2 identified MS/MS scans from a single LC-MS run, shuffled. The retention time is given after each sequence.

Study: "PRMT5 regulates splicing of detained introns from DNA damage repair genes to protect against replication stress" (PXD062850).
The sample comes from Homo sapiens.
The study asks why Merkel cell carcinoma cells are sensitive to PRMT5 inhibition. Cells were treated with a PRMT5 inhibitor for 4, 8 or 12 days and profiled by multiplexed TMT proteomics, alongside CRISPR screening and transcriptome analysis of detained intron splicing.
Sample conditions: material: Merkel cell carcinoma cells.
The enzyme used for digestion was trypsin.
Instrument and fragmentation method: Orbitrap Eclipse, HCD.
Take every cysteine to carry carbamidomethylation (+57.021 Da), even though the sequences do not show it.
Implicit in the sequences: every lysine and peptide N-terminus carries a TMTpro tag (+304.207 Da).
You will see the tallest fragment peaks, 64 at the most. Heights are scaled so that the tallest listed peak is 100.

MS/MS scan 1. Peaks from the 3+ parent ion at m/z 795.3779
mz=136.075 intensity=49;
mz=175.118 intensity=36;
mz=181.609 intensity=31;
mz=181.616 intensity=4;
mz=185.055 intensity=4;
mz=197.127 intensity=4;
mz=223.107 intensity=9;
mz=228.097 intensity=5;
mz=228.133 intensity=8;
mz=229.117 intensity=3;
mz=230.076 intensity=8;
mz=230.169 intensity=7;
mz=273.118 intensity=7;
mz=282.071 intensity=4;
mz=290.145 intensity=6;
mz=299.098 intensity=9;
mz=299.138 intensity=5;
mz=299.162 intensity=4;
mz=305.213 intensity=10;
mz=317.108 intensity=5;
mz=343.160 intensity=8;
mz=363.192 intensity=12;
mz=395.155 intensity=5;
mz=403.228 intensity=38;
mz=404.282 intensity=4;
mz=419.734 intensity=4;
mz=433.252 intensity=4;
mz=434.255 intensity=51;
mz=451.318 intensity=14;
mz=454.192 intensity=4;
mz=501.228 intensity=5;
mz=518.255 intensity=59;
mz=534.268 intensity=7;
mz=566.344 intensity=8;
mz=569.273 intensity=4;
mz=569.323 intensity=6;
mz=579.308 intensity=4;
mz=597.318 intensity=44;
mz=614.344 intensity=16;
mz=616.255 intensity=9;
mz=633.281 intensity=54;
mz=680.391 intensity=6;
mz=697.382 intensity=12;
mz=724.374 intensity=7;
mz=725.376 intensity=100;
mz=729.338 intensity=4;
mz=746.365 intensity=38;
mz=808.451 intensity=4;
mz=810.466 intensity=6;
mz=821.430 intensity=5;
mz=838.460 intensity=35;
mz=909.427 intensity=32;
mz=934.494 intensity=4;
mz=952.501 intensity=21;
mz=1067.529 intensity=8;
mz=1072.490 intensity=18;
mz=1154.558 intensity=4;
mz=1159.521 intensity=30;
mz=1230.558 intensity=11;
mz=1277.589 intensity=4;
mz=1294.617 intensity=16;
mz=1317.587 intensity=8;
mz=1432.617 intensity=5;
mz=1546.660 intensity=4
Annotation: 136.075 = immonium Y, 175.118 = y1, 228.133 = internal LN, 229.117 = internal LN[+0.9840], 230.076 = internal ND, 273.118 = y2-NH3, 290.145 = y2, 299.098 = internal NDS-H2O, 305.213 = intact tag, 317.108 = internal NDS, 343.160 = internal LND, 403.228 = y3, 434.255 = b1, 501.228 = y4-NH3, 518.255 = y4, 569.323 = a2, 579.308 = b2-H2O, 597.318 = b2, 616.255 = y5-NH3, 633.281 = y5, 697.382 = a3, 725.376 = b3, 729.338 = y6-NH3, 746.365 = y6, 810.466 = a4, 821.430 = b4-NH3, 838.460 = b4, 909.427 = y7, 934.494 = b5-H2O, 952.501 = b5, 1067.529 = b6, 1072.490 = y8, 1154.558 = b7, 1159.521 = y9, 1230.558 = y10, 1294.617 = b9-H2O, 1317.587 = y11, 1432.617 = y12, 1546.660 = y13
Rank 1: EYQLNDSASYYLN[+0.9840]DLDR
Est. probability: 99%
Recorded at 38.4 min

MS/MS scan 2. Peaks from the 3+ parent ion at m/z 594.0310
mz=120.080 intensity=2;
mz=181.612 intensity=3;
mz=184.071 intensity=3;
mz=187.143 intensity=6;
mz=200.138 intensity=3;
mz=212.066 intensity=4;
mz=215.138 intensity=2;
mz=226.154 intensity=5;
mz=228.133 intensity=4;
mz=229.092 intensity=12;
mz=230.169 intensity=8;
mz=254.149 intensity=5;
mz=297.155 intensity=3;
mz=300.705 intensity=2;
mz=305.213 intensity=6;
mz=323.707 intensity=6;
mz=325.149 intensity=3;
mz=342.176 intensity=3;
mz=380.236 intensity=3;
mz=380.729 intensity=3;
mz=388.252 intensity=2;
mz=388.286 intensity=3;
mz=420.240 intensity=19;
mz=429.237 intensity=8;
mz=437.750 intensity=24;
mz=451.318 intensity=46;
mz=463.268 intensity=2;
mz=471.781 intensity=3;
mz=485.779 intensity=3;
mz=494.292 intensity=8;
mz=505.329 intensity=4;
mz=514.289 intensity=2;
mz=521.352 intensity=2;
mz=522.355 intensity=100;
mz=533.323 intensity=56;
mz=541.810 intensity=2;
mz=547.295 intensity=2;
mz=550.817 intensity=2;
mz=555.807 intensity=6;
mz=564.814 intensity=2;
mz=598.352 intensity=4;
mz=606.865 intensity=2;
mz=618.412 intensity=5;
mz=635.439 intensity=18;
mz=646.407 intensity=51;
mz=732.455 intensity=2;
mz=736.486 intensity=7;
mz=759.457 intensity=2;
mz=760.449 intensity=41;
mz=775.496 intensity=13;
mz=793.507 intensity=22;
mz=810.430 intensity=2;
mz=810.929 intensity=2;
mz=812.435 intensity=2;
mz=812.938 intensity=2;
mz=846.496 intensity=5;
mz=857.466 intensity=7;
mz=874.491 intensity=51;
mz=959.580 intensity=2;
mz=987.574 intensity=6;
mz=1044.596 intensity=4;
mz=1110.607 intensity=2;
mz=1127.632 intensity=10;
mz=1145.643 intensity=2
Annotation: 187.143 = internal TI-CO, 200.138 = internal IN-CO, 215.138 = internal TI, 228.133 = internal IN, 229.092 = internal NN, 305.213 = intact tag, 342.176 = internal INN, 388.252 = y5-H2O^2, 420.240 = b1, 451.318 = y1, 505.329 = a2, 522.355 = y2, 533.323 = b2, 618.412 = a3, 635.439 = y3, 646.407 = b3, 732.455 = a4, 736.486 = y4, 760.449 = b4, 775.496 = y5-H2O, 793.507 = y5, 846.496 = a5, 857.466 = b5-NH3, 874.491 = b5, 959.580 = a6, 987.574 = b6, 1044.596 = b7, 1127.632 = b8-H2O, 1145.643 = b8
Rank 1: DLINNLGTIAK
Est. probability: 99%
Recorded at 52.1 min